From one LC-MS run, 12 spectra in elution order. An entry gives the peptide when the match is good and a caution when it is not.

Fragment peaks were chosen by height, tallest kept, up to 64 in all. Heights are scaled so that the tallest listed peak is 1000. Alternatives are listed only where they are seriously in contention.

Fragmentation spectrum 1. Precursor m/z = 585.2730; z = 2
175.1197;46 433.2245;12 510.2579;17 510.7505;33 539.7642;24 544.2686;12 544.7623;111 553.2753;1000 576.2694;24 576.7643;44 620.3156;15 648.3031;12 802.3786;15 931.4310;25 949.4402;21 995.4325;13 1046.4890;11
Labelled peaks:
175.1197  y1 +R
433.2245  b3 +RFE
648.3031  b5 +SQ
995.4325  b8 +M(+15.99)AE
949.4402  y8-CH4SO
802.3786  b7-CH4SO
931.4310  b8-CH4SO
620.3156  a5
553.2753  precursor-CH4SO(2+)
576.2694  precursor-H2O(2+)
576.7643  precursor-NH3(2+)
Rank 1: RFESQM(+15.99)AER
Assignment confidence: 90%
Residues whose order the peaks leave open: R1-E3, S4-Q5, M6-E8

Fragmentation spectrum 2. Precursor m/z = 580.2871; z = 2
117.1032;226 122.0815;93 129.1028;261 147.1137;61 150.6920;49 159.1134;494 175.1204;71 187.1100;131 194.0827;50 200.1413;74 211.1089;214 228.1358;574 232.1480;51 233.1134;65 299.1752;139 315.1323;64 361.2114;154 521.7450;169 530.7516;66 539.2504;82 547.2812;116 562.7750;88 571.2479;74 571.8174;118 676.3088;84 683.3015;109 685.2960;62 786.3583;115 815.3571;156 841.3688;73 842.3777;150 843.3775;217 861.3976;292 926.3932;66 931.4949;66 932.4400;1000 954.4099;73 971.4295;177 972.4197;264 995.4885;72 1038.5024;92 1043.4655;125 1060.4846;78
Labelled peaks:
233.1134  y2 +DV
361.2114  y3 +K
547.2812  y5 +GE
676.3088  y6 +E
861.3976  y8 +GQ
932.4400  y9 +A
1060.4846  y10 +Q
530.7516  y10(2+)
228.1358  b2 +VQ
299.1752  b3 +A
521.7450  b10(2+)
786.3583  y7-H2O
843.3775  y8-H2O
1043.4655  y10-NH3
211.1089  b2-NH3
200.1413  a2
315.1323  int(GQE)
Rank 1: VQAGQEGEKDV
Assignment confidence: 99%
Residues whose order the peaks leave open: G4-Q5, G7-E8

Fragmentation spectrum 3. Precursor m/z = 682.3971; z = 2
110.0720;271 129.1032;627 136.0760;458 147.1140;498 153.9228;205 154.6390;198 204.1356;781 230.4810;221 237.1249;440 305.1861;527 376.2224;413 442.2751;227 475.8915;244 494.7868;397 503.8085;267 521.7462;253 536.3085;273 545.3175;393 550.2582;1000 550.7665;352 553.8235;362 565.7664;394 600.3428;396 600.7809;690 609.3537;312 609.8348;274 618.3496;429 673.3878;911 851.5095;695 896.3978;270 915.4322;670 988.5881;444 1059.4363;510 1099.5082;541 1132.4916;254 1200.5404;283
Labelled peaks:
147.1140  y1 +K
376.2224  y3 +TQ
851.5095  b8
988.5881  b9 +H
494.7868  b9(2+)
545.3175  b10(2+) +T
609.3537  b11(2+) +Q
129.1032  y1-H2O
536.3085  b10-H2O(2+)
600.3428  b11-H2O(2+)
673.3878  precursor-H2O(2+)
110.0720  H immonium
Rank 1: RPAQVVSIHTQK
Assignment confidence: 90%
Residues whose order the peaks leave open: R1-I8

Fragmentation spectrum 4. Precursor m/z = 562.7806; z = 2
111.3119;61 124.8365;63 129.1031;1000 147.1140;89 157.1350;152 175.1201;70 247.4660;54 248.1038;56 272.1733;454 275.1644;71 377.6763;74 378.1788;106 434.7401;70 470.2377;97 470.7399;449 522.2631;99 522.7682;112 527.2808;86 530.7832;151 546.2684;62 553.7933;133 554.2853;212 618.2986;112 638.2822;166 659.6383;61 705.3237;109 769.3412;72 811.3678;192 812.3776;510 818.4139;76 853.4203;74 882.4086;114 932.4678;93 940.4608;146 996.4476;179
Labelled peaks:
147.1140  y1 +K
638.2822  y6
882.4086  y8 +LM
996.4476  y9 +N
129.1031  y1-H2O
705.3237  y7-CH4SO
470.2377  b4-NH3
Rank 1: KNLMGDAM(+15.99)TK
Assignment confidence: 85%
Residues whose order the peaks leave open: L3-M4, G5-T9

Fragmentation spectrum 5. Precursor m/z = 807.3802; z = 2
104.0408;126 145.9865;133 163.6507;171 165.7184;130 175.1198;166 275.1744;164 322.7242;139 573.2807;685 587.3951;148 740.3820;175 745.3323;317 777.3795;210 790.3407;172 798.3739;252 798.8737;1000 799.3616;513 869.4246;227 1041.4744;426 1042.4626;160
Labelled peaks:
175.1198  y1 +R
740.3820  y7
869.4246  y8 +E
1041.4744  y10 +GD
573.2807  b5
745.3323  b7 +GD
798.3739  precursor-H2O(2+)
Rank 1: RMVADGDEIGSHGNR
Assignment confidence: 90%
Residues whose order the peaks leave open: R1-D5, G6-D7, I9-N14

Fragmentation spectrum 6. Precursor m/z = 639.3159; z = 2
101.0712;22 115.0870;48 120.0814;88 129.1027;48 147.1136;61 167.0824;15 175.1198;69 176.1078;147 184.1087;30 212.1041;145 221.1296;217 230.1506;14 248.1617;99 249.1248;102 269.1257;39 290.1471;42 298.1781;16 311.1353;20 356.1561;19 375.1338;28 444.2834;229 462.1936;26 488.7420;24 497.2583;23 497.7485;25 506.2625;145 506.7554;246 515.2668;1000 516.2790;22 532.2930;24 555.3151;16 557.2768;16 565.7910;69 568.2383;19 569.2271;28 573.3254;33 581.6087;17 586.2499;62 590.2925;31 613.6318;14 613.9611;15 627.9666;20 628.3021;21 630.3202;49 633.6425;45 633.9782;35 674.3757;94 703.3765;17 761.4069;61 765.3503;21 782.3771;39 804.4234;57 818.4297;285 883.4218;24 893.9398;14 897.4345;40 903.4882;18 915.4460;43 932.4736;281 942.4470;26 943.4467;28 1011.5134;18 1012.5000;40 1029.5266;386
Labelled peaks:
175.1198  y1 +R
290.1471  y2 +D
462.1936  y4 +GD
590.2925  y5 +K
703.3765  y6 +L
804.4234  y7 +T
903.4882  y8 +V
516.2790  y9(2+) +Q
375.1338  b3 +MDQ
101.0712  Q immonium
Rank 1: MDQVTLKGDDR
Assignment confidence: 90%
Residues whose order the peaks leave open: M1-D2, G8-D9
Probable second peptide in the scan: FTPNGSTEPVTK [z=2] - y1 147.1136, y2 248.1617, b2 249.1248, y4 444.2834, y5 573.3254, y6 674.3757, y7 761.4069, y8 818.4297, y9 932.4736, y10 1029.5266

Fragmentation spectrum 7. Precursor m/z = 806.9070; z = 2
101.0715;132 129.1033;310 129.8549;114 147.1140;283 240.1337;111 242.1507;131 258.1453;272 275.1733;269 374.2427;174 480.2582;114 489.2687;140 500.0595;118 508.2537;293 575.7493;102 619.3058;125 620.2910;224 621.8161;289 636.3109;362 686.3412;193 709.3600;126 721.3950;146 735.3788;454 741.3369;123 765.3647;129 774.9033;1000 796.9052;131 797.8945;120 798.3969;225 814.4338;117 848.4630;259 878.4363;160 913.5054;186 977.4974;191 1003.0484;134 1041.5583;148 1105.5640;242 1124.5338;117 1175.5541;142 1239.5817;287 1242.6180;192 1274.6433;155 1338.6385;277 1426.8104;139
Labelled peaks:
147.1140  y1 +K
275.1733  y2 +Q
374.2427  y3 +V
489.2687  y4 +D
878.4363  y7 +LM(+15.99)E
977.4974  y8 +V
1105.5640  y9 +Q
1242.6180  y10 +H
621.8161  y10(2+)
686.3412  y11(2+) +E
242.1507  b2 +LQ
508.2537  b4 +EH
636.3109  b5 +Q
735.3788  b6 +V
848.4630  b7 +L
1124.5338  b9 +M(+15.99)E
1239.5817  b10 +D
620.2910  b10(2+)
1338.6385  b11 +V
129.1033  y1-H2O
258.1453  y2-NH3
814.4338  y7-CH4SO
913.5054  y8-CH4SO
1041.5583  y9-CH4SO
1274.6433  b11-CH4SO
480.2582  a4
774.9033  precursor-CH4SO(2+)
797.8945  precursor-H2O(2+)
798.3969  precursor-NH3(2+)
101.0715  Q immonium
Rank 1: LQEHQVLM(+15.99)EDVQK
Assignment confidence: 99%
Residues whose order the peaks leave open: L1-Q2, M8-E9

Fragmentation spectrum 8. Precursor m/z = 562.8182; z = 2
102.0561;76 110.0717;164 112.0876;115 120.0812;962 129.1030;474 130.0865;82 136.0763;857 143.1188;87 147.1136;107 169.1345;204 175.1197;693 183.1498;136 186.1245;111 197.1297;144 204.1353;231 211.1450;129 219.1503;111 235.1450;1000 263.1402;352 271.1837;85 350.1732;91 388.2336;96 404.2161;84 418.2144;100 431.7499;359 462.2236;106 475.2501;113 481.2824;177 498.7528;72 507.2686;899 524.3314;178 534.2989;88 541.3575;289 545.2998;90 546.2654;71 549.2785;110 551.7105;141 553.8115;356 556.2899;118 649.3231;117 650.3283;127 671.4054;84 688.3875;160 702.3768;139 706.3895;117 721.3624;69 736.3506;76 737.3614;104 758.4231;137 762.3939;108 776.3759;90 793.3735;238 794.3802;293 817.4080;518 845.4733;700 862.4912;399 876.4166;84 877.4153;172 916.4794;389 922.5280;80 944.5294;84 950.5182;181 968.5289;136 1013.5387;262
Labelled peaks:
175.1197  y1 +R
541.3575  y4 +PLR
271.1837  y4(2+)
388.2336  y6(2+) +SF
862.4912  y7 +S
431.7499  y7(2+)
481.2824  y8(2+) +V
263.1402  b2 +YV
350.1732  b3 +S
950.5182  b8
524.3314  y4-NH3
671.4054  y5-NH3
845.4733  y7-NH3
944.5294  y8-NH3
235.1450  a2
553.8115  precursor-H2O(2+)
112.0876  R-NH3 immonium
120.0812  F immonium
136.0763  Y immonium
Rank 1: YVSSFPLRR
Assignment confidence: 95%
Residues whose order the peaks leave open: S4-F5, P6-R8
Probable second peptide in the scan: LPVDNLAQEK [z=2] - y1 147.1136, b2 211.1450, y3 404.2161, y4 475.2501, y6 702.3768, y7 817.4080, y8 916.4794

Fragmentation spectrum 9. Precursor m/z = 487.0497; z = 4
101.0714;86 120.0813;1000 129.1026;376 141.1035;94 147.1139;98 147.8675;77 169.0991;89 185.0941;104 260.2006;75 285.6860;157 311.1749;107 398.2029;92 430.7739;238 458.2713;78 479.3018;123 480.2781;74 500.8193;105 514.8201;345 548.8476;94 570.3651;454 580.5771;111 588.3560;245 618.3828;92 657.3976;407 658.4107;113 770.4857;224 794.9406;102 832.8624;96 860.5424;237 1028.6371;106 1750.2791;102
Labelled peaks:
147.1139  y1 +K
260.2006  y2 +L
570.3651  y5 +PNV
285.6860  y5(2+)
657.3976  y6 +S
770.4857  y7 +L
860.5424  b8
430.7739  b8(2+)
479.3018  b9(2+) +P
1028.6371  b10 +A
514.8201  b10(2+)
588.3560  b11(2+) +F
129.1026  y1-H2O
141.1035  int(PA-CO)
169.0991  int(PA)
185.0941  int(SP)
311.1749  int(PNV)
120.0813  F immonium
Rank 1: KIHLGPTLPAFLSPNVLK
Assignment confidence: 90%
Residues whose order the peaks leave open: K1-L8, P14-V16

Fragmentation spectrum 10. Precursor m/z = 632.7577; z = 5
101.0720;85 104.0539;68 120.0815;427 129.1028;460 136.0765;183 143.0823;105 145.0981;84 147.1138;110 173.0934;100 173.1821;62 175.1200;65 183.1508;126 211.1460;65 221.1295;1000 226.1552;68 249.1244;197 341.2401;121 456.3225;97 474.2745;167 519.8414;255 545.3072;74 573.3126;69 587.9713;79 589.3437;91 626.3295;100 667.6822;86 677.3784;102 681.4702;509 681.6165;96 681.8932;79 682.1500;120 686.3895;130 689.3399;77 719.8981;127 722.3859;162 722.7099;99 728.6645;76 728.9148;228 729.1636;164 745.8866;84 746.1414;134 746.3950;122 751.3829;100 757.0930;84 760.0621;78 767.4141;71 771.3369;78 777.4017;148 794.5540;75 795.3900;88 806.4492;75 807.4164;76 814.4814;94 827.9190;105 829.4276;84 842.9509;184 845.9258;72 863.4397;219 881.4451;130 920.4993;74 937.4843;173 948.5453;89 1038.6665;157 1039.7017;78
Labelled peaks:
147.1138  y1 +K
456.3225  y4 +PLV
681.4702  y6 +PK
341.2401  y6(2+)
794.5540  y7 +L
1038.6665  y9 +PF
519.8414  y9(2+)
249.1244  b2 +TF
689.3399  b16(2+)
129.1028  y1-H2O
221.1295  a2
120.0815  F immonium
Rank 1: TFSTPHGGGGPGAGPVGVKEFLAPFLPKPLVK
Assignment confidence: 60%

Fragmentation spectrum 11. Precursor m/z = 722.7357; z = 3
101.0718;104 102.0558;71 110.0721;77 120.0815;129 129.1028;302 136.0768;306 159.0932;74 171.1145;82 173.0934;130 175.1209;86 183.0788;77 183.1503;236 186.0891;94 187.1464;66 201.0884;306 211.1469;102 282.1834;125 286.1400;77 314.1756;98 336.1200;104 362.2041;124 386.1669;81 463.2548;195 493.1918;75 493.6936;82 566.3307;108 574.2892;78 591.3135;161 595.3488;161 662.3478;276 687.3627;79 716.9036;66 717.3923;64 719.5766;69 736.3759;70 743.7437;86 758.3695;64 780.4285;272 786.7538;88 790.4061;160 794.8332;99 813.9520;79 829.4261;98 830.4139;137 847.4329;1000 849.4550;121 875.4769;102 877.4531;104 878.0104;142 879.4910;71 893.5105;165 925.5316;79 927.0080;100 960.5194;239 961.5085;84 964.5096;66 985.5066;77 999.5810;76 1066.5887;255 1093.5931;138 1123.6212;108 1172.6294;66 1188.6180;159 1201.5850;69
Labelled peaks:
362.2041  y4
463.2548  y5 +T
591.3135  y6 +Q
662.3478  y7 +A
790.4061  y8 +Q
847.4329  y9 +G
960.5194  y10 +I
1188.6180  y12 +DL
927.0080  y19(2+)
201.0884  b2 +EA
314.1756  b3 +L
595.3488  b6 +PLA
879.4910  b9 +LNG
1093.5931  b11 +VD
129.1028  y1-H2O
574.2892  y6-NH3
829.4261  y9-H2O
830.4139  y9-NH3
183.0788  b2-H2O
102.0558  a1
173.0934  a2
171.1145  int(IG)
183.1503  int(LP-CO)
186.0891  int(GQ)
211.1469  int(LP)
282.1834  int(ALP)
386.1669  int(NGVD)
566.3307  int(PLALNG)
101.0718  Q immonium
Rank 1: EALPLALNGVDLIGQAQTGTGK
Assignment confidence: 99%
Residues whose order the peaks leave open: E1-A2, P4-A6, L7-G9, G19-K22

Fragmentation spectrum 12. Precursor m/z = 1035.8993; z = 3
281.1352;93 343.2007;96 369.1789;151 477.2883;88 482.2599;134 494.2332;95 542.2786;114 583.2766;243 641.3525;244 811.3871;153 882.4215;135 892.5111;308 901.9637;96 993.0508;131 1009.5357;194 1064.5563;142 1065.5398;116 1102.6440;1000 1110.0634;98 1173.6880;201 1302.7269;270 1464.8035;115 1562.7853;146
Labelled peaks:
892.5111  y8
1102.6440  y10 +PL
1173.6880  y11 +A
1302.7269  y12 +E
641.3525  b6
1009.5357  b10
369.1789  int(PGDV)
583.2766  int(PLDQE)
Rank 1: ELVDLAPGDVIPLDQEVEAPLPVFVGAFR
Assignment confidence: 60%

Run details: Sampled organism(s): Acididesulfobacillus acetoxydans. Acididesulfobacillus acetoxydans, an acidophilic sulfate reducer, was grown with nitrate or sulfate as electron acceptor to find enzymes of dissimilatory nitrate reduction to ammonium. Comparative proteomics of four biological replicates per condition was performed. Sample details: strain: DSM 29876; material: cells; medium: anoxic basal medium with glycerol and yeast extract; time: mid-exponential phase; treatment: nitrate as electron acceptor (20 mM nitrate). Proteolysis was carried out with trypsin. Instrument and fragmentation method: Orbitrap Exploris 480, HCD.